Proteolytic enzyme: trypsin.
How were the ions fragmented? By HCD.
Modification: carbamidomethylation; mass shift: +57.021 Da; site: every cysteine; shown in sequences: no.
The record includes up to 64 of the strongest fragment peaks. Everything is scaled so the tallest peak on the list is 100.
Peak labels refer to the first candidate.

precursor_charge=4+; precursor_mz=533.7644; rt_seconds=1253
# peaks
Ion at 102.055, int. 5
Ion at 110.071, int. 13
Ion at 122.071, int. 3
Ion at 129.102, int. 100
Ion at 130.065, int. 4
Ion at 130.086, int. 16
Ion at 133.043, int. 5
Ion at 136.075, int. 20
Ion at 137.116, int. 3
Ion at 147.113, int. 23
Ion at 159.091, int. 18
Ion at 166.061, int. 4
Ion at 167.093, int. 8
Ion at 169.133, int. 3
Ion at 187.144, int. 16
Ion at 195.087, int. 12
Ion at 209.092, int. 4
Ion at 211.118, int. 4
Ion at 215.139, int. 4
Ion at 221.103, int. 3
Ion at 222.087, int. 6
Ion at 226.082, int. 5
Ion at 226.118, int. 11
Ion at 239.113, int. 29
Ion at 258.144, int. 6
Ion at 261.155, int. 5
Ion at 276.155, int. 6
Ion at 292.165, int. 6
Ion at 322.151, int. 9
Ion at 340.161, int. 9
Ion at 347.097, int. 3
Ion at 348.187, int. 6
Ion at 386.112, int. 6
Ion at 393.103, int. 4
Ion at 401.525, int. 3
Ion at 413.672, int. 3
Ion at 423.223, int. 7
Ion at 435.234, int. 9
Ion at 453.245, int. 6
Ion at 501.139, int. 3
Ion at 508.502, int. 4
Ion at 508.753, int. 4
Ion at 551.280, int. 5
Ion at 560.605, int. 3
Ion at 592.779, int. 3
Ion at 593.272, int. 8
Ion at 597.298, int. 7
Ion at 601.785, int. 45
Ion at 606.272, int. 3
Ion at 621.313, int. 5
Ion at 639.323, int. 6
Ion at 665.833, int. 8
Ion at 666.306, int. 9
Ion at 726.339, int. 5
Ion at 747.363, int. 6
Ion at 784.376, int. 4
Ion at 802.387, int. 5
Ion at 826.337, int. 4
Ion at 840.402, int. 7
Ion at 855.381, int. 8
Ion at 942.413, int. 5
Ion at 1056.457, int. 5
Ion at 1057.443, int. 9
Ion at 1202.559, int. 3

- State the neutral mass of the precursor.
  A neutral mass of 2131.028 Da follows from (m/z − 1.00728) × 4.

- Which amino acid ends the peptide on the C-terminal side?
  Residue: lysine (K).

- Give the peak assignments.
  147.113: y1
261.155: y2
348.187: y3
606.272: y5
1202.559: y10
601.785: y10^2
401.525: y10^3
665.833: y11^2
747.363: y12^2
840.402: y13^2
560.605: y13^3
508.502: y16^4
239.113: b2
340.161: b3
453.245: b4
639.323: b5
802.387: b6
129.102: y1-18
130.086: y1-17
592.779: y10-18^2
593.272: y10-17^2
221.103: b2-18
322.151: b3-18
435.234: b4-18
621.313: b5-18
784.376: b6-18
211.118: a2
187.144: int. TI-28
215.139: int. TI
292.165: int. YK
597.298: int. PVRED
726.339: int. PVREDE
102.055: imm. E
110.071: imm. H
136.075: imm. Y
159.091: imm. W
508.753: y16^4 13C

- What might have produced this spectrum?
  * THTIWYKPVREDEESNK (firm, 99%)